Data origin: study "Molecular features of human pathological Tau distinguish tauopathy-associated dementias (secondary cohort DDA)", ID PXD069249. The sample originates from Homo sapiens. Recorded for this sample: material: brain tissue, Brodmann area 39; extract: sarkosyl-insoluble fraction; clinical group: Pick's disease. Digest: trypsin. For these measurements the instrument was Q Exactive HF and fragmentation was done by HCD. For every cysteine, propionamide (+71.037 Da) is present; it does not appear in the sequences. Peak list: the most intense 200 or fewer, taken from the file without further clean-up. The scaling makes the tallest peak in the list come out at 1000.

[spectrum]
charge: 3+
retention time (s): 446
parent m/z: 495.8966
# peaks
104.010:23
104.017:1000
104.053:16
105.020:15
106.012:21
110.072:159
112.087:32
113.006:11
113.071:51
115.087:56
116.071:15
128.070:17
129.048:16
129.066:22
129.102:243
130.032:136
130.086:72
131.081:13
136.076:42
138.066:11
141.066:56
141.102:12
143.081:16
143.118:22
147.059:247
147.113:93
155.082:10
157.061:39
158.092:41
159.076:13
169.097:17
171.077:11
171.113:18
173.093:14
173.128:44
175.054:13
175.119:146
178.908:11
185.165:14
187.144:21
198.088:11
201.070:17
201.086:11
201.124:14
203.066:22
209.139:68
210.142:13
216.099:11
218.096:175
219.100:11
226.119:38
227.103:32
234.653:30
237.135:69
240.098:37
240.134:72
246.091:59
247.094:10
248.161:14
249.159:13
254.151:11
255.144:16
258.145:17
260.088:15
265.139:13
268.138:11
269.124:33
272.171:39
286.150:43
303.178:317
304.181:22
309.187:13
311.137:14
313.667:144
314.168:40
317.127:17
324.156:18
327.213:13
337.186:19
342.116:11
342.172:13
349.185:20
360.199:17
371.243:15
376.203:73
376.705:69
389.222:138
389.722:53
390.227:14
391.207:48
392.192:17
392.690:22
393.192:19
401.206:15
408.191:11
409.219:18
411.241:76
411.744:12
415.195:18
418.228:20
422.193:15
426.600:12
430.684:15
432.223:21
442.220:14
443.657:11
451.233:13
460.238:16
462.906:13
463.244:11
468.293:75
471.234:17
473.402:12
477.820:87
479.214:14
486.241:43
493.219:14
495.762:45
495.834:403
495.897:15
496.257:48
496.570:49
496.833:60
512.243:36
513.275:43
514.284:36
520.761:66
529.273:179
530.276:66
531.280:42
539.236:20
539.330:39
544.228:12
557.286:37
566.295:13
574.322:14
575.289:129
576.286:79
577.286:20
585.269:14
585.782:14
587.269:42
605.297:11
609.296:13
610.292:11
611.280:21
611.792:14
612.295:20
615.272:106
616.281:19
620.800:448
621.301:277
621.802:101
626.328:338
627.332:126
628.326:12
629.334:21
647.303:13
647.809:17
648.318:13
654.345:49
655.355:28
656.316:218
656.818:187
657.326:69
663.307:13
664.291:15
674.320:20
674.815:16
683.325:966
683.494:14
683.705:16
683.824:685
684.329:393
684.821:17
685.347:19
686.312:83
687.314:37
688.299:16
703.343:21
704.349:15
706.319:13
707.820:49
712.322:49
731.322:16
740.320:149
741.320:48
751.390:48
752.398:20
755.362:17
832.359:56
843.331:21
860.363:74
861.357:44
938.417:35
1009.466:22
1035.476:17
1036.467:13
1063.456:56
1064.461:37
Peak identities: 112.087 (immonium R-NH3), 147.059 (a(1)+), 158.092 (y(1)-NH3+), 175.119 (y(1)+), 218.096 (a(2)+), 219.100 (a(2)+ isotope), 246.091 (b(2)+), 247.094 (b(2)+ isotope), 265.139 (y(4)++), 286.150 (y(2)-NH3+), 303.178 (y(2)+), 304.181 (y(2)+ isotope), 313.667 (y(5)++), 314.168 (y(5)++ isotope), 317.127 (b(3)+), 324.156 (internal-EPP), 415.195 (y(3)-NH3+), 430.684 (b(7)++), 432.223 (y(3)+), 479.214 (b(8)++), 495.897 (parent+++), 512.243 (y(4)-NH3+), 520.761 (y(8)++), 529.273 (y(4)+), 530.276 (y(4)+ isotope), 531.280 (y(4)+ 2nd isotope), 609.296 (y(5)-NH3+), 611.792 (y(10)-H2O++), 612.295 (y(10)-NH3++), 620.800 (y(10)++), 621.301 (y(10)++ isotope), 621.802 (y(10)++ 2nd isotope), 626.328 (y(5)+), 627.332 (y(5)+ isotope), 647.809 (y(11)-NH3++), 656.316 (y(11)++), 656.818 (y(11)++ isotope), 657.326 (y(11)++ 2nd isotope), 731.322 (b(6)+), 755.362 (y(6)+), 832.359 (a(7)+), 843.331 (b(7)-NH3+), 860.363 (b(7)+)
What it could be:
- CAAEREEPPEQR 99%
PTMs: only the fixed ones; Explained intensity: 31%; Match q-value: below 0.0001; Source protein: PITH domain-containing protein 1 (PITHD1, Q9GZP4); Protein positions: 14-25; Organism: Homo sapiens; Stretches of unproven order: R5-E6